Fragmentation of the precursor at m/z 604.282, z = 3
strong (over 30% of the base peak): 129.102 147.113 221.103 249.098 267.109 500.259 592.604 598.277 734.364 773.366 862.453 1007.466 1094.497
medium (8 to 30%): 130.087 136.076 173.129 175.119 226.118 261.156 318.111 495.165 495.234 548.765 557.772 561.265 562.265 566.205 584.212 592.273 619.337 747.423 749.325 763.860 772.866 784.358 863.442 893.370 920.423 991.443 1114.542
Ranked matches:
- EHMDAIN[Deamidated]HDTKELEK, 99%
Modified residues: deamidation on N7 | Elemental formula: C75H119N21O29S | Monoisotopic mass: 1809.8203 Da | Matched intensity: 56% | Source protein: Structural maintenance of chromosomes protein 3 (SMC3, Q9UQE7) | Protein positions: 910-924 | Protein's organism: Homo sapiens | Neutral mass: 1809.824 Da | Order not shown by the fragments: M3-A5, T10-E14
Explained peaks: 147.11: y1 +K; 747.42: y6; 862.45: y7 +D; 500.26: y8(2+) +H; 1114.54: y9 +N[Deamidated]; 557.77: y9(2+); 772.87: y13(2+); 561.27: y14(3+) +H; 267.11: b2 +EH; 584.21: b5 +MDA; 129.10: y1-H2O; 130.09: y1-NH3; 548.77: y9-H2O(2+); 763.86: y13-H2O(2+); 249.10: b2-H2O; 495.17: b4-H2O; 566.21: b5-H2O; 598.28: precursor-H2O(3+); 318.11: internal-MDA; 773.37: y13(2+) 13C

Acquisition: Species: Homo sapiens. Conditions of this sample: strain: LoVo. Proteolytic enzyme: trypsin. Precursors were fragmented using HCD.